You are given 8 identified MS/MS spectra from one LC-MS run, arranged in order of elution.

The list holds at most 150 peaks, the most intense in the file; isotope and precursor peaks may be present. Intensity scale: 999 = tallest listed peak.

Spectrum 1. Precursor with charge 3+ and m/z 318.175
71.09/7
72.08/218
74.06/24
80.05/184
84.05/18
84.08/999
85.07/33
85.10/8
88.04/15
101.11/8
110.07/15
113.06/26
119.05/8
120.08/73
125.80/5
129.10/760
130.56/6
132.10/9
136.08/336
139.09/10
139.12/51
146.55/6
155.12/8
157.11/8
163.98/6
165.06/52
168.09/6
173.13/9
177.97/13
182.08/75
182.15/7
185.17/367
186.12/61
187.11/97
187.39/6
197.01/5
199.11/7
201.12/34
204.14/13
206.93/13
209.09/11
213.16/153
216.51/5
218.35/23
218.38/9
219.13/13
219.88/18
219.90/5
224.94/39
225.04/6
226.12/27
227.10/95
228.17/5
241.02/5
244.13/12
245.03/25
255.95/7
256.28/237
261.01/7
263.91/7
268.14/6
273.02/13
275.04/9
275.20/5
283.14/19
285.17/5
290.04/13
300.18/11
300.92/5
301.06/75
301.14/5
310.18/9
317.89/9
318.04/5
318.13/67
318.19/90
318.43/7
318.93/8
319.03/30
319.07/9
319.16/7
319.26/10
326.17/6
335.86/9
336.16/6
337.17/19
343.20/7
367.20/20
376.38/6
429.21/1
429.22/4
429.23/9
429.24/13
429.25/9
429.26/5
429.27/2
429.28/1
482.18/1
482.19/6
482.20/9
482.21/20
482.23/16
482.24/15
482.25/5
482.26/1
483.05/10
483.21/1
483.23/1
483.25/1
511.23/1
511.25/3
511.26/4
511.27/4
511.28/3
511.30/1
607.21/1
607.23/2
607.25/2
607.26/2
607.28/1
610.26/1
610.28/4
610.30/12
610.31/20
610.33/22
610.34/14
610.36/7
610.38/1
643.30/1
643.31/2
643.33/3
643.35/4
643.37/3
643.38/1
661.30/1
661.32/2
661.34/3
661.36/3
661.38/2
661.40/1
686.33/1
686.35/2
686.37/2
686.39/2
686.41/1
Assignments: 182.08 is y1, 310.18 is y2, 367.20 is y3, 482.23 is y4, 244.13 is b2, 343.20 is b3, 643.35 is b6, 226.12 is b2-H2O, 227.10 is b2-NH3, 326.17 is b3-NH3, 101.11 is a1, 72.08 is V immonium, 84.08 is K-NH3 immonium, 88.04 is D immonium, 136.08 is Y immonium
Proposed peptide: KDVKDGKY [very strong]
Bonds covered: 6 of 7; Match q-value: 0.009; Protein: Small ribosomal subunit protein uS13 (RPS18, P62269); Observed mass: 951.503 Da

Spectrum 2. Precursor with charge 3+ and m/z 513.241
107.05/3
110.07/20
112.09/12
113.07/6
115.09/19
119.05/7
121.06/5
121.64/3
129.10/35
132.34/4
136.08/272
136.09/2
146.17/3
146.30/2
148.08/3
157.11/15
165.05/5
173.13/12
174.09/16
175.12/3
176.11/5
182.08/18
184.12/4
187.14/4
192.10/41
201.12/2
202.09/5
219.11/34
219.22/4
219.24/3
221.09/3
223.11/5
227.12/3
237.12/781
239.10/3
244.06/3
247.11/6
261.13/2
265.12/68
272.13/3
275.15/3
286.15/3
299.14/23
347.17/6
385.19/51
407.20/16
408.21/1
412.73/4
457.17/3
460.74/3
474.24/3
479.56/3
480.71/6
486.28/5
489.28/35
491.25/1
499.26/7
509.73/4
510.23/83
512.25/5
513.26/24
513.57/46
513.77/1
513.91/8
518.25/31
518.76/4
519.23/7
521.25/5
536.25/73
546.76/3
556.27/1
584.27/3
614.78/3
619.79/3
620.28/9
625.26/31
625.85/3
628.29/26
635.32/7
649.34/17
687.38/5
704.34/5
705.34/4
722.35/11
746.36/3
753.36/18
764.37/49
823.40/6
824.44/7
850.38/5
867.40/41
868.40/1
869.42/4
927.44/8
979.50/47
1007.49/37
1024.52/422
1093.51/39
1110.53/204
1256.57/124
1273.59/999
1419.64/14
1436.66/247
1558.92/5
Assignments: 182.08 is y1, 239.10 is y2, 510.23 is y4, 625.26 is y5, 753.36 is y6, 867.40 is y7, 1110.53 is y9, 1273.59 is y10, 1436.66 is y11, 479.56 is y11³⁺, 265.12 is b2, 221.09 is y2-H2O, 1093.51 is y9-NH3, 546.76 is y9-H2O²⁺, 1256.57 is y10-NH3, 628.29 is y10-H2O²⁺, 1419.64 is y11-NH3, 247.11 is b2-H2O, 237.12 is a2, 272.13 is DR internal, 407.20 is YSR internal, 486.28 is SRNK internal, 521.25 is YSRN internal, 112.09 is R-NH3 immonium, 136.08 is Y immonium, 408.21 is YSR internal iso1, 868.40 is y7 iso1
Proposed peptide: TYYSRNKDRDGY [very strong]
Bonds covered: 9 of 11; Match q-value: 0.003; Protein: E3 ubiquitin-protein ligase Topors (TOPORS, Q9NS56); Observed mass: 1536.701 Da

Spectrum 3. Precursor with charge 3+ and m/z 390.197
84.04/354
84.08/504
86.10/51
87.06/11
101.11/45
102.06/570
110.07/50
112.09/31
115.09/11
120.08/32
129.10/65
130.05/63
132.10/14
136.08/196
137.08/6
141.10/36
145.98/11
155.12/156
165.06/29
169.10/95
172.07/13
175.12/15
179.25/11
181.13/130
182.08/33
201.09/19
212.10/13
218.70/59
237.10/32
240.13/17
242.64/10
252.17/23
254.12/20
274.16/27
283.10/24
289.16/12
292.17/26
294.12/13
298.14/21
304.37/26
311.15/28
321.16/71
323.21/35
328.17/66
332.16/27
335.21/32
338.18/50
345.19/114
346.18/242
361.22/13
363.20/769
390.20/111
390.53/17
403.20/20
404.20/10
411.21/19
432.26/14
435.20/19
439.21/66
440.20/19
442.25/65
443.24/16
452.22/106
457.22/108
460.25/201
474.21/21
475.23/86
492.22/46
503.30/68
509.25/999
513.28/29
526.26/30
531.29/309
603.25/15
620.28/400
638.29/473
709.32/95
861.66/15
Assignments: 182.08 is y1, 338.18 is y2, 452.22 is y3, 509.25 is y4, 638.29 is y5, 709.32 is y6, 439.21 is y8²⁺, 292.17 is b2, 363.20 is b3, 460.25 is b4, 531.29 is b5, 321.16 is y2-NH3, 435.20 is y3-NH3, 492.22 is y4-NH3, 620.28 is y5-H2O, 274.16 is b2-H2O, 345.19 is b3-H2O, 346.18 is b3-NH3, 442.25 is b4-H2O, 443.24 is b4-NH3, 513.28 is b5-H2O, 101.11 is a1, 335.21 is a3, 432.26 is a4, 503.30 is a5, 390.20 is precursor³⁺, 141.10 is AP-CO internal, 169.10 is AP internal, 172.07 is GN internal, 201.09 is AE internal, 240.13 is APA internal, 298.14 is PAE internal, 328.17 is GNR internal, 332.16 is YAP internal, 403.20 is YAPA internal, 457.22 is EGNR internal, 84.04 is E-H2O immonium, 84.08 is K-NH3 immonium, 87.06 is N immonium, 102.06 is E immonium, 112.09 is R-NH3 immonium, 136.08 is Y immonium, 137.08 is Y immonium iso1, 390.53 is precursor³⁺ iso1, 404.20 is YAPA internal iso1
Proposed peptide: KYAPAEGNRY [very strong]
Bonds covered: 8 of 9; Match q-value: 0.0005; Protein: E3 ubiquitin-protein ligase UHRF1 (UHRF1, Q96T88); Observed mass: 1167.569 Da

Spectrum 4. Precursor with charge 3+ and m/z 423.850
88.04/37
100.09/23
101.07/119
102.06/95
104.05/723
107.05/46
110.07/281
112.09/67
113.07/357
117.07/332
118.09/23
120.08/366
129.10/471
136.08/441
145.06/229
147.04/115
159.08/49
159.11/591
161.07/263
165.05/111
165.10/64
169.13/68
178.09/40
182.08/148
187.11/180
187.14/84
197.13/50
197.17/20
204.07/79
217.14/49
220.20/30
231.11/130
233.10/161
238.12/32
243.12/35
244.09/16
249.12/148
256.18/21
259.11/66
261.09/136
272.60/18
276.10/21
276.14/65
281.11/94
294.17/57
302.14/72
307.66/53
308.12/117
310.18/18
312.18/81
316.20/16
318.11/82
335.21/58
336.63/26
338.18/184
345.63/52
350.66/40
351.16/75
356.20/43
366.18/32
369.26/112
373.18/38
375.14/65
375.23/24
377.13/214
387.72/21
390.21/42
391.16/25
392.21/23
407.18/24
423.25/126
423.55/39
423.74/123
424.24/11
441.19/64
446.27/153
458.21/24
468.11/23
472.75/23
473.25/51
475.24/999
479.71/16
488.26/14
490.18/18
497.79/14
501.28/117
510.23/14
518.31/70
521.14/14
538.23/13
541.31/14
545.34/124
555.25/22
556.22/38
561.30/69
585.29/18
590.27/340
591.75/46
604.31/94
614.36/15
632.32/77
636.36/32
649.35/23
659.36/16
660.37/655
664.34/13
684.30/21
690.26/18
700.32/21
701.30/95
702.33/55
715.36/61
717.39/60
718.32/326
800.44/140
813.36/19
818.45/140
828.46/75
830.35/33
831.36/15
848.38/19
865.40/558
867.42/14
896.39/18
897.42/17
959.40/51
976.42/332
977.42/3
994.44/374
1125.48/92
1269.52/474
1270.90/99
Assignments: 182.08 is y1, 338.18 is y2, 475.24 is y3, 238.12 is y3²⁺, 590.27 is y4, 718.32 is y5, 865.40 is y6, 994.44 is y7, 1125.48 is y8, 591.75 is y9²⁺, 145.06 is b2, 276.10 is b3, 458.21 is y3-NH3, 700.32 is y5-H2O, 701.30 is y5-NH3, 350.66 is y5-H2O²⁺, 351.16 is y5-NH3²⁺, 976.42 is y7-H2O, 117.07 is a2, 233.10 is ME-CO internal, 244.09 is QD internal, 261.09 is ME internal, 276.14 is FQ internal, 294.17 is HR internal, 318.11 is GME internal, 391.16 is FQD internal, 88.04 is D immonium, 101.07 is Q immonium, 102.06 is E immonium, 104.05 is M immonium, 110.07 is H immonium, 112.09 is R-NH3 immonium, 120.08 is F immonium, 136.08 is Y immonium, 977.42 is y7-H2O iso1
Proposed peptide: SGMEFQDHRY [very strong]
Bonds covered: 9 of 9; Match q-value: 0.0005; Protein: 1-phosphatidylinositol 3-phosphate 5-kinase (PIKFYVE, Q9Y2I7); Observed mass: 1268.528 Da

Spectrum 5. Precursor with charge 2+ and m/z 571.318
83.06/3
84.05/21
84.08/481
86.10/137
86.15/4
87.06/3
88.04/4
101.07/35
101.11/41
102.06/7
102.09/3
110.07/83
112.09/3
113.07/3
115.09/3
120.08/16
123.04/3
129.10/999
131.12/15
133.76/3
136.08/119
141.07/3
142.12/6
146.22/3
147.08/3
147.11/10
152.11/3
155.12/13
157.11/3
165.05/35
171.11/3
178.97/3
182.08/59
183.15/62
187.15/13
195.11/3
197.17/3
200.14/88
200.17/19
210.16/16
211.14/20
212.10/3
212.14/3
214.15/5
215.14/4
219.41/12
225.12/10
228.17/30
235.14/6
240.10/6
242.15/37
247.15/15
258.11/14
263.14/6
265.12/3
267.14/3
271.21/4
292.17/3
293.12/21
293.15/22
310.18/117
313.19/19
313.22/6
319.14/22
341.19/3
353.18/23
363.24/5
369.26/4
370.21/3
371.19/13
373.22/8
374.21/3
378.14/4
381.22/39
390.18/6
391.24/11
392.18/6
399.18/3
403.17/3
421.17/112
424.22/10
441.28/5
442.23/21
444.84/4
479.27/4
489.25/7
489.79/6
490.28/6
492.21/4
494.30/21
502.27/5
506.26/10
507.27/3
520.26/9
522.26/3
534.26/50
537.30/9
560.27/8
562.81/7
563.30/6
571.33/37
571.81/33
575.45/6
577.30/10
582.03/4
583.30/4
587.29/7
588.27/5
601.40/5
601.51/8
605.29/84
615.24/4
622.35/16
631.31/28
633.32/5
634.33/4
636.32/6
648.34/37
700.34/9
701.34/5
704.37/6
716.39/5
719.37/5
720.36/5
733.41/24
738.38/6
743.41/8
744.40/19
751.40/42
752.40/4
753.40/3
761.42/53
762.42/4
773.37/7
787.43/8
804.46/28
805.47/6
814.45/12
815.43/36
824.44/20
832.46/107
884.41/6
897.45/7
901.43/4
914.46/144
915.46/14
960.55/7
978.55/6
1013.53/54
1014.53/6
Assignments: 182.08 is y1, 310.18 is y2, 381.22 is y3, 494.30 is y4, 622.35 is y5, 751.40 is y6, 914.46 is y7, 1013.53 is y8, 228.17 is b2, 391.24 is b3, 648.34 is b5, 761.42 is b6, 832.46 is b7, 960.55 is b8, 293.15 is y2-NH3, 210.16 is b2-H2O, 211.14 is b2-NH3, 373.22 is b3-H2O, 374.21 is b3-NH3, 502.27 is b4-H2O, 631.31 is b5-NH3, 743.41 is b6-H2O, 744.40 is b6-NH3, 814.45 is b7-H2O, 815.43 is b7-NH3, 101.11 is a1, 200.17 is a2, 363.24 is a3, 804.46 is a7, 562.81 is precursor-NH3²⁺, 313.19 is QLA internal, 313.22 is LAK internal, 353.18 is EQL-H2O internal, 371.19 is EQL internal, 392.18 is VYE internal, 421.17 is YEQ internal, 441.28 is QLAK internal, 442.23 is EQLA internal, 534.26 is YEQL internal, 84.05 is E-H2O immonium, 84.08 is K-NH3 immonium, 86.10 is L/I immonium, 101.07 is Q immonium, 102.06 is E immonium, 136.08 is Y immonium, 752.40 is y6 iso1, 753.40 is y6 iso2, 762.42 is b6 iso1, 805.47 is a7 iso1, 915.46 is y7 iso1, 1014.53 is y8 iso1
Proposed peptide: KVYEQLAKY [very strong]
Bonds covered: 8 of 8; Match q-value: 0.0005; Protein: Protein UXT (UXT, Q9UBK9); Observed mass: 1140.621 Da

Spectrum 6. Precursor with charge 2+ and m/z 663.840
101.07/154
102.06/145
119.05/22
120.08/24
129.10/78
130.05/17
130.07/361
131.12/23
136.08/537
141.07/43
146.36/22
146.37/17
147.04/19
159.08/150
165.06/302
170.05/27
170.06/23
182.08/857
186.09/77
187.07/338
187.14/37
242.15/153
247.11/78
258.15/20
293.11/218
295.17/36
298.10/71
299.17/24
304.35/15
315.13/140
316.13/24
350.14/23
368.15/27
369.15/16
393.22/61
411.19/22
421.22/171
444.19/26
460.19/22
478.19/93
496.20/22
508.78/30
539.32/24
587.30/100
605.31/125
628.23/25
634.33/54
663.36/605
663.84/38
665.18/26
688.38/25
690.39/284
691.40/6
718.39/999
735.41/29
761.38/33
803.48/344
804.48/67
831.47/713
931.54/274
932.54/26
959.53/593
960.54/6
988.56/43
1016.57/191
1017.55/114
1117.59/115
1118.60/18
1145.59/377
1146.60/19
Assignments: 182.08 is y1, 368.15 is y3, 496.20 is y4, 258.15 is b2, 421.22 is b3, 605.31 is b5, 718.39 is b6, 831.47 is b7, 959.53 is b8, 1016.57 is b9, 508.78 is b9²⁺, 1145.59 is b10, 293.11 is y2-H2O, 350.14 is y3-H2O, 478.19 is y4-H2O, 587.30 is b5-H2O, 393.22 is a3, 690.39 is a6, 803.48 is a7, 931.54 is a8, 988.56 is a9, 663.84 is precursor²⁺, 159.08 is GE-CO internal, 186.09 is QG internal, 187.07 is GE internal, 242.15 is LQ internal, 299.17 is LQG internal, 315.13 is QGE internal, 539.32 is PSLLQ internal, 101.07 is Q immonium, 102.06 is E immonium, 136.08 is Y immonium, 316.13 is QGE internal iso1, 691.40 is a6 iso1, 804.48 is a7 iso1, 932.54 is a8 iso1, 960.54 is b8 iso1, 1146.60 is b10 iso1
Proposed peptide: RTYPSLLQGEY [very strong]
Bonds covered: 8 of 10; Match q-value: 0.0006; Protein: Cytoskeleton-associated protein 2-like (CKAP2L, Q8IYA6); Observed mass: 1325.665 Da

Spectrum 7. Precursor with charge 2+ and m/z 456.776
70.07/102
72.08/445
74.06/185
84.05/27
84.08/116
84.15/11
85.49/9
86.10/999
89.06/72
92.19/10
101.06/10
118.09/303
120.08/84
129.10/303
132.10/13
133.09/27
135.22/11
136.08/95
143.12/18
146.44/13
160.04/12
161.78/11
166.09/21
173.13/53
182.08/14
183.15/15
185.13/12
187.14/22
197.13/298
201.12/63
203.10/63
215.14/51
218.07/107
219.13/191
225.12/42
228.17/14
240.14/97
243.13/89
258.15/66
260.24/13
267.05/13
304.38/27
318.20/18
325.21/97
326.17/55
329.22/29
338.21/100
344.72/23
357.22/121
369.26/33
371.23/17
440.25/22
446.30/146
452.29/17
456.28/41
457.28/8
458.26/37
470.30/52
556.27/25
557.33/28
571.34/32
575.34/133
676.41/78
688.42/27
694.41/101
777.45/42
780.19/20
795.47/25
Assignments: 118.09 is y1, 219.13 is y2, 318.20 is y3, 446.30 is y4, 575.34 is y5, 688.42 is y6, 344.72 is y6²⁺, 225.12 is b2, 338.21 is b3, 694.41 is b6, 795.47 is b7, 201.12 is y2-H2O, 215.14 is y4-NH3²⁺, 557.33 is y5-H2O, 676.41 is b6-H2O, 777.45 is b7-H2O, 84.05 is a1, 197.13 is a2, 228.17 is KV internal, 240.14 is EK-H2O internal, 243.13 is LE internal, 258.15 is EK internal, 329.22 is KVT internal, 357.22 is EKV internal, 371.23 is LEK internal, 458.26 is EKVT internal, 470.30 is LEKV internal, 72.08 is V immonium, 74.06 is T immonium, 84.08 is K-NH3 immonium, 86.10 is L/I immonium
Proposed peptide: (pyro)-QLLEKVTV [very strong]
Bonds covered: 6 of 7; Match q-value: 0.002; Protein: Coatomer subunit gamma-2 (COPG2, Q9UBF2); Observed mass: 911.537 Da

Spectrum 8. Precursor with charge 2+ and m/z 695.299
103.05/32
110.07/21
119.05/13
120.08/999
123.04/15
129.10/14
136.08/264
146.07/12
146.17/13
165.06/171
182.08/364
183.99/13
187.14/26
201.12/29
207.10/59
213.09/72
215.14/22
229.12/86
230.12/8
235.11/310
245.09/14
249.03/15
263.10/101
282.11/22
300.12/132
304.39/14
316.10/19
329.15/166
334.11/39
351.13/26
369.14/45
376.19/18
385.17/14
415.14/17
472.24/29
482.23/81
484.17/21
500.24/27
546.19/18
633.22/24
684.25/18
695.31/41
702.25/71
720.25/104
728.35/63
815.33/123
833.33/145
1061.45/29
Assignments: 182.08 is y1, 329.15 is y2, 334.11 is b3, 546.19 is b5, 633.22 is b6, 720.25 is b7, 833.33 is b8, 1061.45 is b10, 316.10 is b3-H2O, 815.33 is b8-H2O, 201.12 is SI internal, 213.09 is DP internal, 229.12 is ID internal, 235.11 is DF-CO internal, 263.10 is DF internal, 282.11 is SDP-H2O internal, 300.12 is SDP internal, 376.19 is IDF internal, 415.14 is SDPD internal, 500.24 is PDSSI internal, 120.08 is F immonium, 136.08 is Y immonium
Proposed peptide: MSDPDSSIIDFY [very strong]
Bonds covered: 7 of 11; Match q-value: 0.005; Protein: 5'-3' exoribonuclease 2 (XRN2, Q9H0D6); Observed mass: 1388.583 Da

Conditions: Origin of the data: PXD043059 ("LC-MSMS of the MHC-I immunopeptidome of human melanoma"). Sampled organism(s): Homo sapiens. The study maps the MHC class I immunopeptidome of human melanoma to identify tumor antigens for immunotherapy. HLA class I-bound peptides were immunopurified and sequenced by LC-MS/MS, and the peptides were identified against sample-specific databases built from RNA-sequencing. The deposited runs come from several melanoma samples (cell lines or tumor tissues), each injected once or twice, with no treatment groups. Sample details: extract: MHC class I immunoprecipitated peptides. Measurement was carried out with no protease digestion. The mass spectrometer used for acquisition was orbitrap.